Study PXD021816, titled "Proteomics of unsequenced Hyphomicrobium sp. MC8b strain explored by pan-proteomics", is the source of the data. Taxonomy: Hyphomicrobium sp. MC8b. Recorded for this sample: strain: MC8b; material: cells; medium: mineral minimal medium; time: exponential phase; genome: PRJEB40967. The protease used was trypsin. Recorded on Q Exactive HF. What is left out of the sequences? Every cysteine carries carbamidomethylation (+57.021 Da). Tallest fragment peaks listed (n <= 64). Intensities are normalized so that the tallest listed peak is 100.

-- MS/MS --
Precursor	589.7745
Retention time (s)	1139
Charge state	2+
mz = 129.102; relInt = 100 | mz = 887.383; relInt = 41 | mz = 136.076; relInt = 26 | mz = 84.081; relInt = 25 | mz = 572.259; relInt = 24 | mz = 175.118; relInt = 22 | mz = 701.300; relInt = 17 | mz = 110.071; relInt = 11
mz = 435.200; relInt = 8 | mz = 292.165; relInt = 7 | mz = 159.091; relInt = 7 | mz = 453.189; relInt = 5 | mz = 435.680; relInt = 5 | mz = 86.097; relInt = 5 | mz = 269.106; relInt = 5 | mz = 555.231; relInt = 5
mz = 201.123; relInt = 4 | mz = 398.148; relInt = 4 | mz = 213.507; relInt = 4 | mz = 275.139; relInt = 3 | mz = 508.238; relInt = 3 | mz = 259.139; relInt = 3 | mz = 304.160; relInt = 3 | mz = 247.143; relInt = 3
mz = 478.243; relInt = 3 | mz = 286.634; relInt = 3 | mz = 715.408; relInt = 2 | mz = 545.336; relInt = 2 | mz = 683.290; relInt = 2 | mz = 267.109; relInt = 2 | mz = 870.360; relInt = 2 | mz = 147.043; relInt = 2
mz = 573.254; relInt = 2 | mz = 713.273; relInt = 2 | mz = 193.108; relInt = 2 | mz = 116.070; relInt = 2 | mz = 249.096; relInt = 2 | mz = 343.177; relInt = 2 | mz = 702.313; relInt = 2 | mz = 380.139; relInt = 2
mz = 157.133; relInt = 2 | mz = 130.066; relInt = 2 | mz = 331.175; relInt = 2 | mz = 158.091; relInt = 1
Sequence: YKWEHMER - 99%
Chemical formula: C53H75N15O14S
Calculated monoisotopic mass: 1177.5339 Da
Precursor mass error: +0.5 ppm
Intensity explained: 62%
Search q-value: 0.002
Protein: Methanol dehydrogenase (Cytochrome) large subunit apoprotein (SAMN04488557_2193, A0A1I7NHC5)
Observed mass: 1177.534 Da
Termini: one end was not made by the enzyme
Order not fixed by the main ion series: none
Fragment matches:
175.118 y1
304.160 y2
435.200 y3
572.259 y4
286.634 y4 2+
701.300 y5
887.383 y6
508.238 y7 2+
292.165 b2
478.243 b3
158.091 y1-NH3
555.231 y4-NH3
683.290 y5-H2O
870.360 y6-NH3
435.680 y6-NH3 2+
275.139 b2-NH3
249.096 internal EH-H2O
267.109 internal EH
269.106 internal HM
380.139 internal EHM-H2O
398.148 internal EHM
453.189 internal WEH
84.081 K-NH3 immonium
110.071 H immonium
136.076 Y immonium
159.091 W immonium